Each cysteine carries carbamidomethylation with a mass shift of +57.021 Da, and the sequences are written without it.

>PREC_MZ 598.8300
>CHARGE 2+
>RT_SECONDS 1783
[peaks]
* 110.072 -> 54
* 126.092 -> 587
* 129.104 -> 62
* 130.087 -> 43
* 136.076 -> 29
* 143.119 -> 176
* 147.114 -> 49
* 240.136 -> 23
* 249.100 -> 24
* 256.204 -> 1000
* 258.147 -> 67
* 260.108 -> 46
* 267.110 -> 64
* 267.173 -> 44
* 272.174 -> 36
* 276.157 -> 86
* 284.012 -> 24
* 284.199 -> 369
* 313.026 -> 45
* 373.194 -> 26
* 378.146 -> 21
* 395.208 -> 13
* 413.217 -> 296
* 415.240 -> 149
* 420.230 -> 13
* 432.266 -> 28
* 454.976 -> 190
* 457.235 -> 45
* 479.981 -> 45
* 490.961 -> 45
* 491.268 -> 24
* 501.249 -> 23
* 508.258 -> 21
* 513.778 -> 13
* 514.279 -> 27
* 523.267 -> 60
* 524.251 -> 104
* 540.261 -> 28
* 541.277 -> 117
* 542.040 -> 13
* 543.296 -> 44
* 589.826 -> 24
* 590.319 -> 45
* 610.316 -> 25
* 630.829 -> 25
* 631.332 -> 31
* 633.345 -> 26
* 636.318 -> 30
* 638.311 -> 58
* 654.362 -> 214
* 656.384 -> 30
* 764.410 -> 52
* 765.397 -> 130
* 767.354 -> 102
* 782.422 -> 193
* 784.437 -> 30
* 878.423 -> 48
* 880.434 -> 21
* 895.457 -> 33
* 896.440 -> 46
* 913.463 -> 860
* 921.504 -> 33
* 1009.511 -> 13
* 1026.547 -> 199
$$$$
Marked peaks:
* 147.114 = y1 +K
* 276.157 = y2 +E
* 413.217 = y3 +H
* 541.277 = y4 +Q
* 654.362 = y5 +L
* 782.422 = y6 +Q
* 913.463 = y7 +M
* 457.235 = y7(2+)
* 1026.547 = y8 +L
* 513.778 = y8(2+)
* 284.199 = b2 +(ac)-KL
* 415.240 = b3 +M
* 543.296 = b4 +Q
* 656.384 = b5 +L
* 784.437 = b6 +Q
* 921.504 = b7 +H
* 129.104 = y1-H2O
* 130.087 = y1-NH3
* 258.147 = y2-H2O
* 395.208 = y3-H2O
* 523.267 = y4-H2O
* 524.251 = y4-NH3
* 764.410 = y6-H2O
* 765.397 = y6-NH3
* 895.457 = y7-H2O
* 896.440 = y7-NH3
* 1009.511 = y8-NH3
* 267.173 = b2-NH3
* 143.119 = a1
* 256.204 = a2
* 589.826 = parent-H2O(2+)
* 590.319 = parent-NH3(2+)
* 249.100 = HE-H2O internal
* 260.108 = MQ internal
* 267.110 = HE internal
* 373.194 = LMQ internal
* 501.249 = MQLQ internal
* 508.258 = LQHE internal
* 110.072 = imm. H
First choice: (ac)-KLMQLQHEK, strong
Formula: C52H89N15O15S; Bonds covered: 8 of 8; Taxon: Homo sapiens; Stretches of unproven order: none

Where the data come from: In terms of species, the sample is from Homo sapiens. The peptides come from proteins digested with trypsin. Fragmented by HCD.